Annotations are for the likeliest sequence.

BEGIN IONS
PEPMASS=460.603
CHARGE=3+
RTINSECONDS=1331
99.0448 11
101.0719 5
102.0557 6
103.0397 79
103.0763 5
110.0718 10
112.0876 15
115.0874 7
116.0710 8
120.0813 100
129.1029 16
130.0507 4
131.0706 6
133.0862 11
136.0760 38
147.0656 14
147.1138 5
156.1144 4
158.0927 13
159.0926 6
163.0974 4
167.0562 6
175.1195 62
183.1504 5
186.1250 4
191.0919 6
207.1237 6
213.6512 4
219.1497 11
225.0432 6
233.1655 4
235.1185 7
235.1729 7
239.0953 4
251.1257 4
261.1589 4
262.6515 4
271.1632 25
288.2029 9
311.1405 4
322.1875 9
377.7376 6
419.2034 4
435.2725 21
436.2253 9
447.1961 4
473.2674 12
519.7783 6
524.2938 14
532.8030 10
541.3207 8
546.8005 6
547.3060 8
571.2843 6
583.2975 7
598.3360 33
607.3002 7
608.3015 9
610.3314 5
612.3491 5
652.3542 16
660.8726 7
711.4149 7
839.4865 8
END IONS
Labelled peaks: {"y1": 175.12, "y2": 288.20, "y3": 435.27, "y4": 598.34, "y5": 711.41, "y6": 839.49, "y9 2+": 612.35, "b3 2+": 213.65, "b4": 541.32, "b4 2+": 271.16, "b7 2+": 473.27, "b8 2+": 546.80, "y1-NH3": 158.09, "b4-NH3": 524.29, "b4-NH3 2+": 262.65, "b5-NH3": 652.35, "internal FL-CO": 233.17, "internal FL": 261.16, "internal YF": 311.14, "immonium Q": 101.07, "immonium R-NH3": 112.09, "immonium F": 120.08, "immonium Y": 136.08, "b8 2+ iso1": 547.31}
ID: RLRDQIYFLR (prob. 0.99)
Mods: none; Formula: C63H102N20O15; Monoisotopic mass: 1378.7834 Da; Share of listed intensity explained: 55%; Protein: Uncharacterized protein (NITMOv2_1004, A0A0K2G8Z6); Protein positions: 976-985; Observed mass: 1378.787 Da

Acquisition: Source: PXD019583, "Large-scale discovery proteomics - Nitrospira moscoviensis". Species sampled: Nitrospira moscoviensis. Digestion of the proteins employed trypsin. Instrument of acquisition: Q Exactive.